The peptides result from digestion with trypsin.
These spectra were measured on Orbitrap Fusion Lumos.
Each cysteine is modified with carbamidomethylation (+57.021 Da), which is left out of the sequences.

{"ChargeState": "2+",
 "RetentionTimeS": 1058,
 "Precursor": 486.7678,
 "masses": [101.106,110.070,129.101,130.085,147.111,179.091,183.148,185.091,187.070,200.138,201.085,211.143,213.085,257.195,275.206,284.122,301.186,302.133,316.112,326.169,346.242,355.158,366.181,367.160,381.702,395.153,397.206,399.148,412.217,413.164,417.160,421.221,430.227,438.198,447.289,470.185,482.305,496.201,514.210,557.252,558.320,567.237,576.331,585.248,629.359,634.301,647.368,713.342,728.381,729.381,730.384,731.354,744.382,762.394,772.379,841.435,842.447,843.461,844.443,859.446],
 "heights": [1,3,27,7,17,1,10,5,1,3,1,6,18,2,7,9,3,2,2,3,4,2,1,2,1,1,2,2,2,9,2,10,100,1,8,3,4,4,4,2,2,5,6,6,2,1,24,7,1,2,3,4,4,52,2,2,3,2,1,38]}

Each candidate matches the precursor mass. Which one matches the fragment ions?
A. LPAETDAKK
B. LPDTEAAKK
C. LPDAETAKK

LPDAETAKK, choice C. Series b and y, matched ions: 8 for A, 10 for B and 13 for C.

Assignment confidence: 99%
Assignments:
101.106: imm(K)
129.101: y1-H2O+
130.085: y1-NH3+
147.111: y1+
183.148: a2+
185.091: internal-PD-CO
187.070: internal-DA
200.138: internal-AK
201.085: internal-AE
211.143: b2+
213.085: internal-PD
257.195: y2-H2O+
275.206: y2+
284.122: internal-PDA
301.186: internal-TAK
302.133: internal-AET
316.112: internal-DAE
326.169: b3+
346.242: y3+
381.702: y7++
397.206: b4+
413.164: internal-PDAE
417.160: internal-DAET
421.221: y8-H2O++
430.227: y8++
447.289: y4+
514.210: internal-PDAET
558.320: y5-H2O+
576.331: y5+
585.248: internal-PDAETA
629.359: y6-H2O+
647.368: y6+
744.382: y7-H2O+
762.394: y7+
841.435: y8-H2O+
859.446: y8+